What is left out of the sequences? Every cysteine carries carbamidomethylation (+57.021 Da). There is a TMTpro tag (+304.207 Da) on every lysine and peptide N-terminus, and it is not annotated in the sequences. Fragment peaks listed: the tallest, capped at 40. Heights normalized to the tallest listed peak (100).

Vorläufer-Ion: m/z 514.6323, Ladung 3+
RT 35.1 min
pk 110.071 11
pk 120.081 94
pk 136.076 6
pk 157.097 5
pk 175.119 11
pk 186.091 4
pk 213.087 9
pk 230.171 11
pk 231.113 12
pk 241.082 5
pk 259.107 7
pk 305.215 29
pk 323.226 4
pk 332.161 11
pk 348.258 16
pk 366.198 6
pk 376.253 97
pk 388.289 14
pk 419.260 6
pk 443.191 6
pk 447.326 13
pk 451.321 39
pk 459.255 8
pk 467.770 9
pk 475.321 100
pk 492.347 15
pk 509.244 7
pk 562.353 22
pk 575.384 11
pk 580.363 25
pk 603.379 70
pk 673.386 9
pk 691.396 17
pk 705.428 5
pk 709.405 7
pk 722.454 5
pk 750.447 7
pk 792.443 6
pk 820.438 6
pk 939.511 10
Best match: AVQFT(-18.01)EEK (about even, 55%); else AVQFTE(-18.01)EK (less likely, 35%)
The site of the modification is ambiguous.
Observed mass: 1540.875 Da
Peak annotations, assuming the first: {"451.321": "y1", "580.363": "y2", "709.405": "y3", "792.443": "y4", "939.511": "y5", "376.253": "b1", "475.321": "b2", "603.379": "b3", "750.447": "b4", "562.353": "y2-H2O", "691.396": "y3-H2O", "348.258": "a1", "447.326": "a2", "575.384": "a3", "722.454": "a4", "213.087": "int T(-18.01)E", "231.113": "int FT(-18.01)", "120.081": "imm(F)", "305.215": "tag ion"}

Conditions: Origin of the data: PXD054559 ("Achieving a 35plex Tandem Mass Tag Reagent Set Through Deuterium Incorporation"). Taxon: Homo sapiens. Conditions of this sample: material: cells. Digestion of the proteins employed trypsin. The fragments were produced by HCD.